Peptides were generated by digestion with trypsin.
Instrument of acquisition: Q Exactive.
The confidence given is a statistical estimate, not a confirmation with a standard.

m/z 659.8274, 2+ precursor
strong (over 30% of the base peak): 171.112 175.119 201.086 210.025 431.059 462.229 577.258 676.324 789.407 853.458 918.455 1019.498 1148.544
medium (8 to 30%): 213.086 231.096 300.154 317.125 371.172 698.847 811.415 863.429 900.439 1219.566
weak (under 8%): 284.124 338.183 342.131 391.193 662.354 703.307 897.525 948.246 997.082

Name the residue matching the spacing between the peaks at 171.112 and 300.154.
Delta = 129.042; match: glutamate (E) (residue mass 129.043).

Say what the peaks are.
y1 +R (175.119); y3 +SE (391.193); y4 +A (462.229); y5 +D (577.258); y6 +V (676.324); y7 +L (789.407); y8 +E (918.455); y9 +T (1019.498); y10 +E (1148.544); y11 +A (1219.566); b2 +VA (171.112); b3 +E (300.154); y8-18 (900.439); int AE (201.086); int ET-18 (213.086); int ET (231.096)

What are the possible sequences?
VAETELVDASER [99%]

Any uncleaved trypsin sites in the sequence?
Zero.

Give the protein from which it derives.
LOW QUALITY PROTEIN: myosin heavy chain, fast skeletal muscle (LOC106569812, A0ABM3CV64), residues 1711 to 1722; the same sequence is also encoded elsewhere (other genes: 32).

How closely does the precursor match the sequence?
That is an error of -0.7 ppm, since the calculated m/z is 659.8279.

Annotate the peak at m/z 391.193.
m/z 391.193: y3, the last 3 residues (SER), charge 1+.